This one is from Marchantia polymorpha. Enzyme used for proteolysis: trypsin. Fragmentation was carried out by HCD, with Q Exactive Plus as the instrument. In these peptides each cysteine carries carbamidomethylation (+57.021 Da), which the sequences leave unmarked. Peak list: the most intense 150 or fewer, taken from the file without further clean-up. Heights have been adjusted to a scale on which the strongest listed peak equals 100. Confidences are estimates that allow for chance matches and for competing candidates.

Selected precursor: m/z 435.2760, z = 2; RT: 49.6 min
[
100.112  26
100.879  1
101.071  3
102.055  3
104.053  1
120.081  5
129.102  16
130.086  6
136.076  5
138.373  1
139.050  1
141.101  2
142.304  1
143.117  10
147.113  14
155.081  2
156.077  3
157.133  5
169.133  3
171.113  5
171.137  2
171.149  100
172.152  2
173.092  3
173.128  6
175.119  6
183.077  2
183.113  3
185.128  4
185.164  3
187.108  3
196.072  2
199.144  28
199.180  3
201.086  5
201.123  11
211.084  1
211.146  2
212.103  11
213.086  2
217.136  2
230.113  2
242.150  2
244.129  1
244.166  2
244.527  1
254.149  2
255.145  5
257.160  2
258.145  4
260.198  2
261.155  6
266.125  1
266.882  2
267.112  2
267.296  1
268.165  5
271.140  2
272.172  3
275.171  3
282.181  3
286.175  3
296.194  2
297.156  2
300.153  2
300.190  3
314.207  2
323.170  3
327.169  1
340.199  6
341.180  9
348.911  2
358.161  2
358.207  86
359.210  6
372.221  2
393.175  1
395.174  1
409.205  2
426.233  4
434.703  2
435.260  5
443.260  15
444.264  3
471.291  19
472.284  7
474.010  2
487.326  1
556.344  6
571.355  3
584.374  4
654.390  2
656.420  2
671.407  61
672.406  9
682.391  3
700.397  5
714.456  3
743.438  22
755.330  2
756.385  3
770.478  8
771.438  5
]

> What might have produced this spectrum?
VVSILPNK
Confidence in the match: secure, 99%

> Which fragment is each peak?
129.10 -> y1-H2O | 130.09 -> y1-NH3 | 147.11 -> y1 | 171.15 -> a2 | 172.15 -> a2 isotope | 173.13 -> int. SI-CO | 183.11 -> int. SI-H2O | 187.11 -> int. VS | 199.14 -> b2 | 201.12 -> int. SI | 211.15 -> int. LP | 212.10 -> int. PN | 244.13 -> y2-NH3 | 261.16 -> y2 | 268.17 -> b3-H2O | 282.18 -> int. VSI-H2O | 286.18 -> b3 | 296.19 -> int. SIL-H2O | 300.19 -> int. VSI | 314.21 -> int. SIL | 340.20 -> y3-H2O | 341.18 -> y3-NH3 | 358.21 -> y3 | 359.21 -> y3 isotope | 471.29 -> y4 | 584.37 -> y5 | 671.41 -> y6 | 672.41 -> y6 isotope | 770.48 -> y7

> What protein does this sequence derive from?
WD repeat-containing protein 55 (AXG93_673s1250, A0A176WIB8), residues 254 to 261.

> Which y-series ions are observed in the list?
y1, y2, y3, y4, y5, y6 and y7.